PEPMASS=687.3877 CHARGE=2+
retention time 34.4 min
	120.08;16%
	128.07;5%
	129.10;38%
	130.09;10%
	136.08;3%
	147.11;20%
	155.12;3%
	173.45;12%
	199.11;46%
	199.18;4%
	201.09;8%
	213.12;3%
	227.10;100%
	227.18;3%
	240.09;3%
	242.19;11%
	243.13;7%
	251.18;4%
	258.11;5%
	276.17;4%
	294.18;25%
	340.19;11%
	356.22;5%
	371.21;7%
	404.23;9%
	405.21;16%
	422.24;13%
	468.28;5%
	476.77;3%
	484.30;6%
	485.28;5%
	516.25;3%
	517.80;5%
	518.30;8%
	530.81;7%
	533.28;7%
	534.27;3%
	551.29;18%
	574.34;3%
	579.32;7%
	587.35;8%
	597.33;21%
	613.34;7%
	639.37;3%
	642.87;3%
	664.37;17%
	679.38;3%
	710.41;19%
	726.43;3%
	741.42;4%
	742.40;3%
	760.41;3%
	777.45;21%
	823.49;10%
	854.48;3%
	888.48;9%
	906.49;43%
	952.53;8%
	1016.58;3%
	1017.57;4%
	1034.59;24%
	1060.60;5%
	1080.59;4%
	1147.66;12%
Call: [Delta:H(2)C(2)]-AEIKELLEQFK (very likely, 85%); alternatively something unlisted (long shot, 15%)
Mods: an acetaldehyde adduct on the N-terminus
Monoisotopic mass: 1372.7602 Da
Error: +0.5 ppm
Matched intensity: 81%
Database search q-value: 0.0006
Neutral mass: 1372.761 Da
Order taken from the database: A1-E2
Labelled peaks:
	120.08;16% (imm. F)
	128.07;5% (none)
	129.10;38% (y1-H2O)
	130.09;10% (y1-NH3)
	136.08;3% (none)
	147.11;20% (y1)
	155.12;3% (none)
	173.45;12% (none)
	199.11;46% (a2)
	199.18;4% (none)
	201.09;8% (none)
	213.12;3% (none)
	227.10;100% (b2)
	227.18;3% (none)
	240.09;3% (none)
	242.19;11% (IK internal)
	243.13;7% (EI internal)
	251.18;4% (none)
	258.11;5% (none)
	276.17;4% (y2-H2O)
	294.18;25% (y2)
	340.19;11% (b3)
	356.22;5% (ELL internal)
	371.21;7% (none)
	404.23;9% (y3-H2O)
	405.21;16% (y3-NH3)
	422.24;13% (y3)
	468.28;5% (b4)
	476.77;3% (b8++)
	484.30;6% (none)
	485.28;5% (none)
	516.25;3% (none)
	517.80;5% (y8++)
	518.30;8% (none)
	530.81;7% (none)
	533.28;7% (y4-H2O)
	534.27;3% (none)
	551.29;18% (y4)
	574.34;3% (y9++)
	579.32;7% (b5-H2O)
	587.35;8% (none)
	597.33;21% (b5)
	613.34;7% (none)
	639.37;3% (none)
	642.87;3% (none)
	664.37;17% (y5)
	679.38;3% (none)
	710.41;19% (b6)
	726.43;3% (none)
	741.42;4% (none)
	742.40;3% (none)
	760.41;3% (none)
	777.45;21% (y6)
	823.49;10% (b7)
	854.48;3% (none)
	888.48;9% (y7-H2O)
	906.49;43% (y7)
	952.53;8% (b8)
	1016.58;3% (y8-H2O)
	1017.57;4% (y8-NH3)
	1034.59;24% (y8)
	1060.60;5% (none)
	1080.59;4% (b9)
	1147.66;12% (y9)

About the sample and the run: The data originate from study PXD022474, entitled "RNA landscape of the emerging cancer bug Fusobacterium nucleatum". Species sampled: Fusobacterium nucleatum subsp. nucleatum ATCC 23726. The digesting enzyme was trypsin. The instrument in this experiment was Orbitrap Fusion; ions were fragmented by HCD.